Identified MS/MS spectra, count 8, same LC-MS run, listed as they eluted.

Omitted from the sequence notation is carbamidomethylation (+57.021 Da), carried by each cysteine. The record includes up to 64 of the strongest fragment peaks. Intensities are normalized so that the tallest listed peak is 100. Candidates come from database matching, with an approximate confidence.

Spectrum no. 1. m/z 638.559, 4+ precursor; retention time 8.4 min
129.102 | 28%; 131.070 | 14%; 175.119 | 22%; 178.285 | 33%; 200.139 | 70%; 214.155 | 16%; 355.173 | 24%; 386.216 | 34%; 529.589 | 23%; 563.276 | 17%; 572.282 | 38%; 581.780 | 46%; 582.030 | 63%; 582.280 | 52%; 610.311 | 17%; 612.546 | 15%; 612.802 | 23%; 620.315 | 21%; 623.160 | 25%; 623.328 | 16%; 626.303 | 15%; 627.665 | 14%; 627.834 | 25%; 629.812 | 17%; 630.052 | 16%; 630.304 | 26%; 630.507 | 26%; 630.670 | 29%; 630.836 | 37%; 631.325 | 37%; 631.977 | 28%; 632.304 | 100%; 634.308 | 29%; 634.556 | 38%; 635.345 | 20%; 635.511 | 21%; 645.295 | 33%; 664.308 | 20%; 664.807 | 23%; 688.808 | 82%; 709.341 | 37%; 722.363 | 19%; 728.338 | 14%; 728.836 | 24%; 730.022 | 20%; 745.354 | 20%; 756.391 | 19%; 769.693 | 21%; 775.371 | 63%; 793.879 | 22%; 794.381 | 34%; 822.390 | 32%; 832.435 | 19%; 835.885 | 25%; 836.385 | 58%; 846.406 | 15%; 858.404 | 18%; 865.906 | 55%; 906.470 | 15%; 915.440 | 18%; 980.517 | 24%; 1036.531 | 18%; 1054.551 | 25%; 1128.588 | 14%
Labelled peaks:
175.119: y1
200.139: a2
355.173: y6 2+
386.216: y3
529.589: y15 3+
572.282: y5
581.780: y22 4+
582.030: y22 4+ isotope
582.280: y22 4+ 2nd isotope
634.308: precursor-NH3 4+
634.556: precursor-NH3 4+ isotope
645.295: y12 2+
688.808: y13 2+
709.341: y6
722.363: b6
745.354: y14 2+
775.371: y22 3+
793.879: y15 2+
794.381: y15 2+ isotope
822.390: y16 2+
846.406: y7
865.906: y17 2+
915.440: y18 2+
Top candidate: NIHDNKVSGPLSGNSANHHADNPR
How sure: 99%

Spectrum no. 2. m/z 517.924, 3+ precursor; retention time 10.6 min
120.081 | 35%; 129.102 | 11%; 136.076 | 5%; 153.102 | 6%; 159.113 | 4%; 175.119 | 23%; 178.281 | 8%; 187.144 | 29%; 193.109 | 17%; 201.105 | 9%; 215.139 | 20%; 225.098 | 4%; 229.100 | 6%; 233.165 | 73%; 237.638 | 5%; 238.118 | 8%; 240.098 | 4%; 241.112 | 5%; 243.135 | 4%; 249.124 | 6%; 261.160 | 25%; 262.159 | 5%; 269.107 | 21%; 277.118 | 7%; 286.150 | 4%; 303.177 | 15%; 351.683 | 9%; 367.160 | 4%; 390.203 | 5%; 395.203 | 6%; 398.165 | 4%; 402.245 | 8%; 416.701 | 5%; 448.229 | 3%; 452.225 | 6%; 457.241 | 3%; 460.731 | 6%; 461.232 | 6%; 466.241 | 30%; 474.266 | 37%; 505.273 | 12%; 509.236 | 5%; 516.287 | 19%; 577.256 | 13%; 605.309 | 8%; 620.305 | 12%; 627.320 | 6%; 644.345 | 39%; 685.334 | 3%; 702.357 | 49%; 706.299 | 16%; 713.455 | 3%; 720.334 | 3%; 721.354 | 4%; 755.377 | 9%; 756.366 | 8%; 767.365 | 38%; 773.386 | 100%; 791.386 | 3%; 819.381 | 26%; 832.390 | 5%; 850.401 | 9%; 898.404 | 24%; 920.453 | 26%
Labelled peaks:
175.119: y1
225.098: b2
237.638: y4 2+
351.683: y6 2+
395.203: b4
416.701: b9-H2O 2+
448.229: b5-H2O
457.241: y4-NH3
466.241: b5
474.266: y4
605.309: y5
627.320: y12-NH3 2+
685.334: y6-NH3
702.357: y6
721.354: b8
832.390: b9-H2O
850.401: b9
Top candidate: HSGIAPGTEPMPTTR
How sure: 99%

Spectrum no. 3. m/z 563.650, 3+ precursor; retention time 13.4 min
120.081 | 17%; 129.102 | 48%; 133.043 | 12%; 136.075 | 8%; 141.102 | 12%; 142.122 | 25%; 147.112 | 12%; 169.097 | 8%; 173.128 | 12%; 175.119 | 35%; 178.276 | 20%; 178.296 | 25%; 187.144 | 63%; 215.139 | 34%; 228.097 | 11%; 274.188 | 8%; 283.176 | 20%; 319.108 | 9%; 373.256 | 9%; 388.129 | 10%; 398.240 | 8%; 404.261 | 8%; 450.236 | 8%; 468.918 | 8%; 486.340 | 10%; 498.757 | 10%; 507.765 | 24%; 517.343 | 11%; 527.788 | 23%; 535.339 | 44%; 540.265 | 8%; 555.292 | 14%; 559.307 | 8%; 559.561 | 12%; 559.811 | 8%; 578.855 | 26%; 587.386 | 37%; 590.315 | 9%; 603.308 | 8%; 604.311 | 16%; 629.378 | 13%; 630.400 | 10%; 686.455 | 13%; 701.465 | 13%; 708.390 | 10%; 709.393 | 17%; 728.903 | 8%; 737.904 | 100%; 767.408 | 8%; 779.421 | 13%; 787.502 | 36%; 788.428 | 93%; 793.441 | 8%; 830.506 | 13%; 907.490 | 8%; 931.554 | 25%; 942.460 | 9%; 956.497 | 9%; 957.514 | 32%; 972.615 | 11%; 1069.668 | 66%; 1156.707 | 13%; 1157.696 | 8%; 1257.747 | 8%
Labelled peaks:
133.043: imm C(cam)
175.119: y1
187.144: a2
215.139: b2
274.188: y2
283.176: int PGK
319.108: int TGC
373.256: y3
486.340: y4
535.339: y10 2+
578.855: y11 2+
587.386: y5
629.378: y12 2+
686.455: y6
709.393: y13 2+
728.903: y14-H2O 2+
737.904: y14 2+
779.421: y15-H2O 2+
787.502: y7
788.428: y15 2+
972.615: y9
1069.668: y10
1156.707: y11
1257.747: y12
Top candidate: ITGCTSPGKTVTIVVR
How sure: 99%

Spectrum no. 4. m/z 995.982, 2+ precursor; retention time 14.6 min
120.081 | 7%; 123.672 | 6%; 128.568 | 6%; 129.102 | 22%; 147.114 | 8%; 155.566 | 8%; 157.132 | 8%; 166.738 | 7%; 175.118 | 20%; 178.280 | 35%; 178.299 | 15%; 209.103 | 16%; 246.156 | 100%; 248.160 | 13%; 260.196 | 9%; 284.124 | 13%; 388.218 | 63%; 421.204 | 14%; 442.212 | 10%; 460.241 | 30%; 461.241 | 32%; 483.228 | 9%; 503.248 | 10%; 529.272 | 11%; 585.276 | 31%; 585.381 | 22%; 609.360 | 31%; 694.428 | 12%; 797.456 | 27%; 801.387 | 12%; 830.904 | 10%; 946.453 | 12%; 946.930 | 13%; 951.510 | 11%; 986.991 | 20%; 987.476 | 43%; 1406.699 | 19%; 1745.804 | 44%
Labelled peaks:
175.118: y1
246.156: y2
284.124: int PAD
442.212: y9-NH3 2+
529.272: y5
585.276: b5
801.387: y8
986.991: precursor-H2O 2+
987.476: precursor-NH3 2+
1406.699: y13
1745.804: b16
Top candidate: NRAQDEYLTVTGNPADAR
How sure: 90%

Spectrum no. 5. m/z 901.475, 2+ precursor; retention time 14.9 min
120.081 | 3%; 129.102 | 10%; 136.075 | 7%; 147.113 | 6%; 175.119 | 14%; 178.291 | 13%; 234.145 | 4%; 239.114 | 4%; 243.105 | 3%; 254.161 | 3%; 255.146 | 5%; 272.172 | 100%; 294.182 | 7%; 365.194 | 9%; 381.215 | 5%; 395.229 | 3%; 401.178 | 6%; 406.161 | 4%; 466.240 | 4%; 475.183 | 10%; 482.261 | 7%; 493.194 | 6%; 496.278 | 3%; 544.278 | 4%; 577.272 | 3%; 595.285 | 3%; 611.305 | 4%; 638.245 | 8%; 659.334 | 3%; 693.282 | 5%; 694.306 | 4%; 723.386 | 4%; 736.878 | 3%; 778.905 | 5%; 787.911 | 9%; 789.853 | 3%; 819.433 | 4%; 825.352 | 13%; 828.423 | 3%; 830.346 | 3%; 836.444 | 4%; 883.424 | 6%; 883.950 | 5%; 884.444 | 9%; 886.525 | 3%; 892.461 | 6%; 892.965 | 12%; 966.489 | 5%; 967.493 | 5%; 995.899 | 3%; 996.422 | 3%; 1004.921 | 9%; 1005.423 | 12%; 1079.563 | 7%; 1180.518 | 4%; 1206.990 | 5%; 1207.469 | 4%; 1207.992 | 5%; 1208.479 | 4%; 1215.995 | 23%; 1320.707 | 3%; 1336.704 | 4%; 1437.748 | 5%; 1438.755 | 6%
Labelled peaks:
120.081: imm F
129.102: y1-H2O
147.113: y1
294.182: y2
365.194: b3
395.229: y3
466.240: b4
482.261: y4
577.272: b5-H2O
595.285: b5
611.305: y5
723.386: b6
778.905: y13-H2O 2+
787.911: y13 2+
819.433: b7-NH3
828.423: b14 2+
892.461: precursor-H2O 2+
892.965: precursor-NH3 2+
966.489: y8
967.493: y8 isotope
1079.563: y9
1320.707: b11
1336.704: y11
1437.748: y12
1438.755: y12 isotope
Top candidate: LNHTEKLNQLESTFK
How sure: 99%

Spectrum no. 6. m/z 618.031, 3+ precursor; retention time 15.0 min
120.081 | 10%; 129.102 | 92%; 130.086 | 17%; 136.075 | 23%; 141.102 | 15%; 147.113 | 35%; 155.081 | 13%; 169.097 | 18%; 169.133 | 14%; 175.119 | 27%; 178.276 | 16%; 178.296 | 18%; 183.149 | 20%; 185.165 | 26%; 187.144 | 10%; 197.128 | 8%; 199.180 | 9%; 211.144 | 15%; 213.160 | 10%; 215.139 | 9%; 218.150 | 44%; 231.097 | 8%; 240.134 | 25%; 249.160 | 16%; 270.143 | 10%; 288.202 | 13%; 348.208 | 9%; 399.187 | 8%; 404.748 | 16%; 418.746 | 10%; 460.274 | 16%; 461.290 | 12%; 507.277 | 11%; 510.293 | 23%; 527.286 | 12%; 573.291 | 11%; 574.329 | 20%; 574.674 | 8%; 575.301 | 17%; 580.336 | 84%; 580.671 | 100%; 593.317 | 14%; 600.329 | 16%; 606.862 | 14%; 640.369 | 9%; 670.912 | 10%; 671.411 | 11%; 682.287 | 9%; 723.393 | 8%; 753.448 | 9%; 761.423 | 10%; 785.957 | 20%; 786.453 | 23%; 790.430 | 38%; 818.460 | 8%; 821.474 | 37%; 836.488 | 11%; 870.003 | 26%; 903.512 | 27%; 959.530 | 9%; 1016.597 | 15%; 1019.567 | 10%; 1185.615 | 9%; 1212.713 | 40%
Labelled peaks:
129.102: y1-H2O
130.086: y1-NH3
147.113: y1
183.149: a2
211.144: b2
218.150: y2
270.143: int PAT
399.187: int PATE
418.746: b8 2+
460.274: y4
575.301: y5
580.336: y16 3+
580.671: y16 3+ isotope
606.862: y11 2+
640.369: b6
670.912: y12 2+
671.411: y12 2+ isotope
753.448: b14 2+
785.957: y14 2+
786.453: y14 2+ isotope
790.430: y7
821.474: y15 2+
836.488: b8
870.003: y16 2+
903.512: y8
1016.597: y9
1212.713: y11
Top candidate: LPATEKPVLLSKDIEAK
How sure: 99%

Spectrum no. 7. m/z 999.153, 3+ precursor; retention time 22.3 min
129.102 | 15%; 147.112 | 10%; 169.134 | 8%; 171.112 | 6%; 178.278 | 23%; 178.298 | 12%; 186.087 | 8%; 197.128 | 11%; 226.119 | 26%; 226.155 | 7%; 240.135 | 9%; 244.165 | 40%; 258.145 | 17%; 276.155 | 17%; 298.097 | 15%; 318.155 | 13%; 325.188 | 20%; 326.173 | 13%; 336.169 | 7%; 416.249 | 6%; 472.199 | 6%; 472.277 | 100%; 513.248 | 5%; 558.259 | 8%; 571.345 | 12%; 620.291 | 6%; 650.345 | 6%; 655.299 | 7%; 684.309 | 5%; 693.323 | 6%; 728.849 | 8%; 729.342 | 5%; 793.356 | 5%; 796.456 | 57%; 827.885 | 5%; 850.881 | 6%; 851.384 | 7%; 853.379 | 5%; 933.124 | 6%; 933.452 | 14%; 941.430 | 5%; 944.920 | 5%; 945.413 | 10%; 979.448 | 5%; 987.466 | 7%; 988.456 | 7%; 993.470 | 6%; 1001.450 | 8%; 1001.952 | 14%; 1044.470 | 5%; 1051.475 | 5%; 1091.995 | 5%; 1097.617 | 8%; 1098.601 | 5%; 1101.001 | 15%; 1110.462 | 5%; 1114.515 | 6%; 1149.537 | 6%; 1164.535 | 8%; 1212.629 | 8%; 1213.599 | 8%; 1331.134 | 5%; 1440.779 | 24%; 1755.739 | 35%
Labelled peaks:
129.102: y1-H2O
147.112: y1
171.112: a2
258.145: y2-H2O
276.155: y2
318.155: b3-H2O
325.188: int PQV
326.173: int PVE
336.169: b3
472.277: y4
571.345: y5
655.299: int PHCFL
796.456: y7
827.885: b15 2+
933.124: y25 3+
933.452: y25 3+ isotope
993.470: precursor-NH3 3+
1051.475: b9
1091.995: b20-NH3 2+
1212.629: y11
Top candidate: TPHCFLTGHGAEKFAEDMGIPQVPVEK
How sure: 90%

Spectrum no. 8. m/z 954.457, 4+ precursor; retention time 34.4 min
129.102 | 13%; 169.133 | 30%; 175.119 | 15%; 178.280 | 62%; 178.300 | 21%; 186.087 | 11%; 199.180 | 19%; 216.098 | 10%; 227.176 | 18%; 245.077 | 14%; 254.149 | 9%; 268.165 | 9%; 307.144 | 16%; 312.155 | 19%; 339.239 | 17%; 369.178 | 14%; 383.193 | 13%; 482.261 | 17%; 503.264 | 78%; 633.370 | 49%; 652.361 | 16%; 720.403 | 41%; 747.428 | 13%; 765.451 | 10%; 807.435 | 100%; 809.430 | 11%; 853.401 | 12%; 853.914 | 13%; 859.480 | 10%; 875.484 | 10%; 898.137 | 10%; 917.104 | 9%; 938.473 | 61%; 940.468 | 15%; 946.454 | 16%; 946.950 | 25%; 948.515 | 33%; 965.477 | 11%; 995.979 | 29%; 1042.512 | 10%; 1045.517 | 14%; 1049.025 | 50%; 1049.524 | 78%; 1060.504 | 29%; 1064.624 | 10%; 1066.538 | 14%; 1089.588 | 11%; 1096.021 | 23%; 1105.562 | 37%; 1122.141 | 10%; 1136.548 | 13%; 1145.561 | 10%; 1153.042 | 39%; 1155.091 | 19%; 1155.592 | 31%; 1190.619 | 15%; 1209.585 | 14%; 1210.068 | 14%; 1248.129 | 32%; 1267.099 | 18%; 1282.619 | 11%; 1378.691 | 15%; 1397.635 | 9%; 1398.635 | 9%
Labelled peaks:
175.119: y1
186.087: int AN
199.180: a2
216.098: int SQ
227.176: b2
245.077: int DE
633.370: y5
720.403: y6
807.435: y7
853.401: b14 2+
938.473: y8
946.454: b15 2+
946.950: b15 2+ isotope
995.979: b16 2+
1060.504: b17 2+
1066.538: y9
1096.021: b18 2+
1136.548: y10-NH3
1153.042: b19 2+
1209.585: b20 2+
1267.099: b21 2+
1282.619: y11
1397.635: y12
1398.635: y12 isotope
Top candidate: LIMEEKADDERIFDWVEANLDESQMSSPTFLR
How sure: 90%
Probably co-isolated: LGPVDAVLPALCLHCSLWGLSVPVCK [z=3] - b3 268.165, y2 307.144, b5 482.261, y4 503.264, b7 652.361, b8 765.451

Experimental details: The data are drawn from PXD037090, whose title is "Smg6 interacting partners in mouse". The sample was sourced from Mus musculus. Experimental condition: material: chromatoid body from testis; genotype: control (Smg6 floxed, Ngn3-Cre negative); extract: DDX4 immunoprecipitation (chromatoid body isolation). The proteins underwent trypsin digestion. Instrument: LTQ Orbitrap Elite; fragmentation: HCD.